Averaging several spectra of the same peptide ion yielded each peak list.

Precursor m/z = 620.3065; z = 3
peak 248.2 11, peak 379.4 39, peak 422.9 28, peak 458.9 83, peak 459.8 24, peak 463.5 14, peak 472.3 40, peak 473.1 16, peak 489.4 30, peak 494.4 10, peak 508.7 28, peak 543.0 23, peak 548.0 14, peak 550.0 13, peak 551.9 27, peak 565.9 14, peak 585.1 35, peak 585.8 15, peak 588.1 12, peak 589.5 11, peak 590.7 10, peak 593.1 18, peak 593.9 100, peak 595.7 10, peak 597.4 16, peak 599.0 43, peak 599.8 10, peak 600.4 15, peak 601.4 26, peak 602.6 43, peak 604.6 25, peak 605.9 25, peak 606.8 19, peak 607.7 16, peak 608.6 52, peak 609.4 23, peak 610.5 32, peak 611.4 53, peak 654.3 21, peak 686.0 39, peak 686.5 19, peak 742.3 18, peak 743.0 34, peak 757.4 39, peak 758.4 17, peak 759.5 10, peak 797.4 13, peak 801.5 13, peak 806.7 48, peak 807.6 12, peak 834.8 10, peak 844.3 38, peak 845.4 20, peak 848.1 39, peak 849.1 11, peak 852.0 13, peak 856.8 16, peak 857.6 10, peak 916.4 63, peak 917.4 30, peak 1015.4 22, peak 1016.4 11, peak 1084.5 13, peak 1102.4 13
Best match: RHC[+57.0215]SLFDVSHMLQTK (99%)
PTMs: carbamidomethylation on C3
Elemental formula: C79H127N25O23S2
Matched intensity: 51%
Backbone bonds with an ion: 10 of 14
What each peak is:
248.2 y2
379.4 y6^2+
422.9 y7^2+
458.9 b7^2+
472.3 y8^2+
489.4 y4
508.7 b8^2+
551.9 b9^2+
611.4 b10-H2O^2+
654.3 b5
686.0 b11^2+
742.3 b12^2+
757.4 y6
758.4 y6 13C
797.4 b13-H2O^2+
801.5 b6
806.7 b13^2+
844.3 y7
845.4 y7 13C
848.1 b14-H2O^2+
852.0 y14^2+
856.8 b14^2+
916.4 b7
917.4 b7 13C
1015.4 b8
1016.4 b8 13C
1084.5 b9-H2O
1102.4 b9

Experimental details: The sample analysed here came from Rattus norvegicus. Fragmentation mode: CID. Fragment masses are of low resolution, good to about 0.5 m/z.